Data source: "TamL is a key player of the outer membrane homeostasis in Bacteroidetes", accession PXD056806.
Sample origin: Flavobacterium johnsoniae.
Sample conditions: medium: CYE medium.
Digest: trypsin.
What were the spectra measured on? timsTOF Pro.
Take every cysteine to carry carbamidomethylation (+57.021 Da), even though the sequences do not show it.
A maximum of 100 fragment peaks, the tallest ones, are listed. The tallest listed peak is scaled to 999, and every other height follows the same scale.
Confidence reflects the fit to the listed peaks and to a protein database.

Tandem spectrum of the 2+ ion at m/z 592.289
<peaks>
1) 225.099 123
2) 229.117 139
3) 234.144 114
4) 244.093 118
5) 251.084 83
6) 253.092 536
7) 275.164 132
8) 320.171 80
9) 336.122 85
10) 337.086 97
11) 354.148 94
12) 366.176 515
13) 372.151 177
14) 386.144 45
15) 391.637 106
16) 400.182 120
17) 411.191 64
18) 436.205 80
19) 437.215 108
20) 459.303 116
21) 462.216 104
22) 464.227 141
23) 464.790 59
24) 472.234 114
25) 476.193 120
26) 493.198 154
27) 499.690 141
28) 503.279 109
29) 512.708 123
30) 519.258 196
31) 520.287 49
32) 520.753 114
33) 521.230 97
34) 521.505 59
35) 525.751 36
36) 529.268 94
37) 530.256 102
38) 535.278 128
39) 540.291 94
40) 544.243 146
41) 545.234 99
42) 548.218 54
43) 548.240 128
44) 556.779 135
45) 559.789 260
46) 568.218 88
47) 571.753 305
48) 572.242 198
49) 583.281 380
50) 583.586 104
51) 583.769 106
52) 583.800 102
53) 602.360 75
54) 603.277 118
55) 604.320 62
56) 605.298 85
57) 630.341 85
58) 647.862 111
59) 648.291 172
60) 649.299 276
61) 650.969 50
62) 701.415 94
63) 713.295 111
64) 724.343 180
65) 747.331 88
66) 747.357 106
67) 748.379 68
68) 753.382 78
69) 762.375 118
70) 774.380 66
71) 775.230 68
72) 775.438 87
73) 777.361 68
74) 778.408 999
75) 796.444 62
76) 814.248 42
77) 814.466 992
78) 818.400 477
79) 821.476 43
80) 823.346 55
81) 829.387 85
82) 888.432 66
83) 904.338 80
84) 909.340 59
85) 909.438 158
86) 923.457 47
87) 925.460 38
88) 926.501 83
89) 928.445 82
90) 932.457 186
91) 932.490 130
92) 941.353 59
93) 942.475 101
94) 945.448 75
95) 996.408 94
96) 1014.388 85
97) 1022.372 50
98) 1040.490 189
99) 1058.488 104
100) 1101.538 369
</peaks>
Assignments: 225.099 a(2); 253.092 b(2); 366.176 b(3); 437.215 b(4); 462.216 y(4); 583.281 precursor-H2O++; 583.769 precursor-NH3++; 648.291 y(5); 747.357 y(6); 818.400 y(7)
Putative peptide: DHIAVWEGEK (confidence 0.98)
Chemical formula: C53H78N14O17
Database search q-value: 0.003
Order not shown by the fragments: D1-H2, E7-K10